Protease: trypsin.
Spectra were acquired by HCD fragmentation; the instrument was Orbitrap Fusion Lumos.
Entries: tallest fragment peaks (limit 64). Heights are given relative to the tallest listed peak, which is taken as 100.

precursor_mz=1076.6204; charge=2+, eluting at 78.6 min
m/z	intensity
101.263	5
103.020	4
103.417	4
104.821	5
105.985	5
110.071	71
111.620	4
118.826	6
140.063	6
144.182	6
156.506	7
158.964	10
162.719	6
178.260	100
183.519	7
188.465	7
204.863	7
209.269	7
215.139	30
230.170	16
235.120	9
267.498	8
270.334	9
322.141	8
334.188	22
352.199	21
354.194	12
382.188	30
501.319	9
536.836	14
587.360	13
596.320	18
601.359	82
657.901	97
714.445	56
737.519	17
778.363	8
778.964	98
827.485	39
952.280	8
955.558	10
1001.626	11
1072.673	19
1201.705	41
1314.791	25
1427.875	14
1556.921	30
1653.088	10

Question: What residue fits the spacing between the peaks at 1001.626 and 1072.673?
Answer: Gap 71.047: alanine (A), residue mass 71.037.

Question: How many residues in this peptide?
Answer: It contains 13 residues.

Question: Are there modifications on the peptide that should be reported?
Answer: Yes. The peptide carries the following: a TMTpro tag on the N-terminus and a TMTpro tag on K1.

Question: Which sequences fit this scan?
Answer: {"[TMTpro]-K[TMTpro]TYAEILEPFHPV": 0.99}

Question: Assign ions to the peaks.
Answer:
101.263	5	n/a
103.020	4	n/a
103.417	4	n/a
104.821	5	n/a
105.985	5	n/a
110.071	71	imm H
111.620	4	n/a
118.826	6	n/a
140.063	6	n/a
144.182	6	n/a
156.506	7	n/a
158.964	10	n/a
162.719	6	n/a
178.260	100	n/a
183.519	7	n/a
188.465	7	n/a
204.863	7	n/a
209.269	7	n/a
215.139	30	y2
230.170	16	n/a
235.120	9	int(HP)
267.498	8	n/a
270.334	9	n/a
322.141	8	n/a
334.188	22	y3-H2O
352.199	21	y3
354.194	12	n/a
382.188	30	int(PFH)
501.319	9	n/a
536.836	14	n/a
587.360	13	n/a
596.320	18	y5
601.359	82	n/a
657.901	97	b6++
714.445	56	b7++
737.519	17	b1
778.363	8	n/a
778.964	98	b8++
827.485	39	b9++
952.280	8	n/a
955.558	10	n/a
1001.626	11	b3
1072.673	19	b4
1201.705	41	b5
1314.791	25	b6
1427.875	14	b7
1556.921	30	b8
1653.088	10	n/a

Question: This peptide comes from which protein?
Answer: NADH dehydrogenase [ubiquinone] 1 subunit C2 (Ndufc2, Q9CQ54), residues 107 to 119.

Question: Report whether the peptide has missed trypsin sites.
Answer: The peptide has 1, after K1.

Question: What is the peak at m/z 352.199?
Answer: m/z 352.199 represents y3, namely the last 3 residues (HPV), charge 1+.

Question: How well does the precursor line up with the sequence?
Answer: A theoretical m/z of 1076.6185 puts the error at +1.7 ppm.